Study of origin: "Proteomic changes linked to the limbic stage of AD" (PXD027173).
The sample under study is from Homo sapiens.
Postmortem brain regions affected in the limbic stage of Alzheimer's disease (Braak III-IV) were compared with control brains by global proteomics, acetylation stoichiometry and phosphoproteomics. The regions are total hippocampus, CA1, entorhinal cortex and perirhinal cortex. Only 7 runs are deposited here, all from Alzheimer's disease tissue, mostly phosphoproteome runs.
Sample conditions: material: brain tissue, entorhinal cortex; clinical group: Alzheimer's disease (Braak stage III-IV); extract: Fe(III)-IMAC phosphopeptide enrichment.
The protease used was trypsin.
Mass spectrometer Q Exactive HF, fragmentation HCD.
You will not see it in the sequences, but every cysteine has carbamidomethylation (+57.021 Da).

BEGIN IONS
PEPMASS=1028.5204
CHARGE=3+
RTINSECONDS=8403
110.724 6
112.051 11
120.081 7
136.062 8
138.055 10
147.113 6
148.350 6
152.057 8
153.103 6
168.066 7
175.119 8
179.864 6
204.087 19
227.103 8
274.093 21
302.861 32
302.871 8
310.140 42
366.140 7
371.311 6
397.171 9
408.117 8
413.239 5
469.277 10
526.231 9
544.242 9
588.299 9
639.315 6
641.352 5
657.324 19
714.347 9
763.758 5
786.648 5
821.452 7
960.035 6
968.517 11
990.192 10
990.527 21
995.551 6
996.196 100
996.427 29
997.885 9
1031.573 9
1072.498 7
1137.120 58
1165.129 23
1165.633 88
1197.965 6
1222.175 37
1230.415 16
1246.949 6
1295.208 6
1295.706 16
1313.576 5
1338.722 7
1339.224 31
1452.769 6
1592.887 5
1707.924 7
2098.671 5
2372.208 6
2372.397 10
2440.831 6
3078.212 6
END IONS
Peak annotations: {"147.113": "y1+ +K", "469.277": "y5+", "821.452": "y9+", "960.035": "y19++", "995.551": "y20++ +A", "1165.129": "y24++", "1295.208": "y26++ +FL", "1338.722": "y27++ +S", "408.117": "b3+ +T[Phospho]PE", "310.140": "b3-H3PO4+", "397.171": "b4-H3PO4+", "544.242": "b5-H3PO4+", "657.324": "b6-H3PO4+", "714.347": "b7-H3PO4+", "120.081": "immonium F", "1295.706": "y26++ 13C"}
Match: T[Phospho]PESFLGPNAALVDLDSLVSRPGPTPPGAK
Chance of being right: 0.90
Modifications: phosphorylation on T1
Calculated monoisotopic mass: 3082.5376 Da
Cleavages seen: 8 of 29
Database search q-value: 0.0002
From protein: Epsin-1 (EPN1, Q9Y6I3)
Location: 470-499
Species: Homo sapiens